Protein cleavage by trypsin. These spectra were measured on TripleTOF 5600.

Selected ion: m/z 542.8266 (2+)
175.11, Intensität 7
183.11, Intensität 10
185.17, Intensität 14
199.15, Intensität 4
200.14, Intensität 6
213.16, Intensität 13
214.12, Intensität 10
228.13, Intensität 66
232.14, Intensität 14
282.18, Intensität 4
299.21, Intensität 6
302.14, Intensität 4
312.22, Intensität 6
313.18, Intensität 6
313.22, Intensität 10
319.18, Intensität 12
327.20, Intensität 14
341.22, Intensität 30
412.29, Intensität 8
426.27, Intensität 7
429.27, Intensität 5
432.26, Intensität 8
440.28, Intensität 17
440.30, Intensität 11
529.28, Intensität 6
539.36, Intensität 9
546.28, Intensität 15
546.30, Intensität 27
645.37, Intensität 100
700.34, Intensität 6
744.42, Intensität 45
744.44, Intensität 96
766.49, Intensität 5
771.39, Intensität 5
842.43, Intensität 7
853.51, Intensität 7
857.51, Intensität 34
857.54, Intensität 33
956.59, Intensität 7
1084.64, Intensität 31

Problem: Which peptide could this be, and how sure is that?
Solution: {"GAVIVVNLSGR": "confident, 99%"}

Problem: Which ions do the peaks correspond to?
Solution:
645.37,y6
744.44,y7
228.13,b3
857.51,y8
341.22,b4
546.30,y5
440.28,b5
185.17,internal-VI-28
232.14,y2
327.20,internal-VNL
213.16,internal-VI
319.18,y3
214.12,internal-VN
539.36,b6
412.29,a5
432.26,y4
426.27,internal-IVVN
853.51,b9
956.59,y9
529.28,y5-17
200.14,a3
766.49,b8
429.27,y8^2+
199.15,internal-VV

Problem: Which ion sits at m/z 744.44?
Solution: Peak m/z 744.44 -> y7: the last 7 residues (VVNLSGR), charge 1+.